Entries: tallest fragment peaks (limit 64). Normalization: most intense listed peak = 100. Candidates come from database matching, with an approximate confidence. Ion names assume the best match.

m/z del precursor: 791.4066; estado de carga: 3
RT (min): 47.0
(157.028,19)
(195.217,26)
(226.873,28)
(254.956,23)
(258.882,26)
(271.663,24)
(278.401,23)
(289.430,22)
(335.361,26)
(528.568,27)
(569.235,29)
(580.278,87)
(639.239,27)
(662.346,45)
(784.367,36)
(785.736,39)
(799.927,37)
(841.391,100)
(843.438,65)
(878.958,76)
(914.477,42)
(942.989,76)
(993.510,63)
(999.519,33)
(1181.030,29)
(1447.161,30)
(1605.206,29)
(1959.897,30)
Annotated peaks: 942.989 -> y20++ | 878.958 -> y18++ | 843.438 -> y17++ | 993.510 -> y21++ | 662.346 -> y6+ | 914.477 -> y19++ | 799.927 -> y16++ | 999.519 -> y9+
Shortlist:
1) GVTETGAASGLSASAISHIESSALR - 0.90
Modified residues: none; Formula: C98H166N30O38; Residues the ladder does not order: G1-E4, G10-I16, S17-I19, E20-R25

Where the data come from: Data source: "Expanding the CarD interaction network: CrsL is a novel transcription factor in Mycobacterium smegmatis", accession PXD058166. The sample was prepared from Mycolicibacterium smegmatis. Sample conditions: material: cells; genotype: CarD-FLAG; treatment: anhydrotetracycline induction; dose: 1 ng/mL anhydrotetracycline; time: stationary phase (24 h); medium: Middlebrook 7H9 with 0.2% glycerol and 0.05% Tween 80; extract: anti-FLAG immunoprecipitation eluate. Digestion enzyme: trypsin. Acquired on Orbitrap Fusion Lumos with HCD.